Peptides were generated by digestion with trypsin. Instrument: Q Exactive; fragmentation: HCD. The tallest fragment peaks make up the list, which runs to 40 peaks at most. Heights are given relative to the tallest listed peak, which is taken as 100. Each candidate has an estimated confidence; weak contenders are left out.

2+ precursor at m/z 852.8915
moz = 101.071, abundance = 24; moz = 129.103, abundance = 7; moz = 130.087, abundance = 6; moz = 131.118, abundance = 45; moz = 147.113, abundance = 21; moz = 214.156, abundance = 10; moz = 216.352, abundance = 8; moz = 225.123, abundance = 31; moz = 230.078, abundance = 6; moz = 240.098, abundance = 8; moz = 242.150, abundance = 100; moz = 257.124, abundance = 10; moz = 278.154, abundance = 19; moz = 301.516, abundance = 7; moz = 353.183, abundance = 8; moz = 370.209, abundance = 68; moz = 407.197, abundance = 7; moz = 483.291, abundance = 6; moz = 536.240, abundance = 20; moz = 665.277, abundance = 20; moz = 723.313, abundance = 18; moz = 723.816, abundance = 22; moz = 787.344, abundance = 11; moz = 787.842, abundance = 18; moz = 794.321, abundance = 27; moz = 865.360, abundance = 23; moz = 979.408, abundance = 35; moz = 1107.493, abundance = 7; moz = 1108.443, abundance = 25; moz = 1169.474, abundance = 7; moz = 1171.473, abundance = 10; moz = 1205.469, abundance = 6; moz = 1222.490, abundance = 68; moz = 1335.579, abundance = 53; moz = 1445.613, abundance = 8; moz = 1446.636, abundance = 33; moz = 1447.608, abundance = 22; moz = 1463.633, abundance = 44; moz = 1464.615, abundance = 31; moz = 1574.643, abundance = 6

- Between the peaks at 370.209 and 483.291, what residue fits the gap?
  Taking the difference yields 113.082, in agreement with leucine or isoleucine (L/I), residue mass 113.084.

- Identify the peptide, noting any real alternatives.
  - IQQLNENAEEEEMK (confidence 99%)

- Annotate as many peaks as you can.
  - imm Q, 101.071
- y1-H2O, 129.103
- y1-NH3, 130.087
- y1, 147.113
- a2, 214.156
- b2-NH3, 225.123
- b2, 242.150
- internal QQ, 257.124
- y2, 278.154
- b3-NH3, 353.183
- b3, 370.209
- y3, 407.197
- b4, 483.291
- y4, 536.240
- y5, 665.277
- y12-H2O^2, 723.313
- y12-NH3^2, 723.816
- y13-H2O^2, 787.344
- y13-NH3^2, 787.842
- y6, 794.321
- y7, 865.360
- y8, 979.408
- y9, 1108.443
- y10-NH3, 1205.469
- y10, 1222.490
- y11, 1335.579
- y12-H2O, 1445.613
- y12, 1463.633
- y13-NH3, 1574.643

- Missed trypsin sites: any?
  None.